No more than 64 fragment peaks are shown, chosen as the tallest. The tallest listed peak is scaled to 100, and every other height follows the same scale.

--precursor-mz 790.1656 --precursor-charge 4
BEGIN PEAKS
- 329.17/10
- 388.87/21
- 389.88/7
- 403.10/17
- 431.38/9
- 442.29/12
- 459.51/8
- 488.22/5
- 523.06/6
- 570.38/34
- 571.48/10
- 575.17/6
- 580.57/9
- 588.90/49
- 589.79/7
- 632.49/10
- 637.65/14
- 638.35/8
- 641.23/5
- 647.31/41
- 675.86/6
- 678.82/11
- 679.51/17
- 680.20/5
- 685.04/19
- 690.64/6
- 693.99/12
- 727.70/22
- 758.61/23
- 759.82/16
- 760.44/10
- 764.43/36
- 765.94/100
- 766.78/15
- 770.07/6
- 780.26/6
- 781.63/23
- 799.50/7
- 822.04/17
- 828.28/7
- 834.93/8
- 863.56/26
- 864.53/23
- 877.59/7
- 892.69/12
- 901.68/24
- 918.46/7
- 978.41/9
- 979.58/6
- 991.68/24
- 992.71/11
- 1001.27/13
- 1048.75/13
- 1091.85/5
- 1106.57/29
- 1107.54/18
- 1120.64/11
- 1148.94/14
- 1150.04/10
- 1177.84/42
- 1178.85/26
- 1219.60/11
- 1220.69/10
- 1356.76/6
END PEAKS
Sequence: [+229.1629]-VIQPHGGGSNPLEGTQHLQDVPYVMVR (prob. 0.99)
Formula: C136[13C]4H222N39[15N]O41S | Error: -0.3 ppm | Protein match: Desmoglein-2 (DSG2, Q14126) | Neutral mass: 3156.633 Da
Ion assignments:
329.17	b1
403.10	b5++
431.38	b6++
442.29	b2
488.22	b8++
570.38	b3
571.48	b3 isotope
588.90	b10++
637.65	b11++
647.31	b17+++
678.82	y11++ or b18-H2O+++
685.04	b18+++ or b12-H2O++
727.70	b19+++
758.61	b13++
764.43	y6
765.94	b20+++
822.04	y14++
863.56	y7
877.59	y15-H2O++
892.69	b16-H2O++
901.68	b16++
918.46	b7
978.41	y8
979.58	y8 isotope
991.68	y17++
1048.75	y18++
1106.57	y9
1107.54	y9 isotope
1120.64	y20++
1148.94	y21++
1177.84	y22++
1219.60	y10
1220.69	y10 isotope
1356.76	y11

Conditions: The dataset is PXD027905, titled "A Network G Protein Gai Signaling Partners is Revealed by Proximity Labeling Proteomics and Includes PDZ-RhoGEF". Sample origin: Homo sapiens. Protein digestion was performed with trypsin. Mass spectrometer: Orbitrap Fusion. Fragmentation method: CID. The fragment scans are low resolution (about ±0.5 m/z).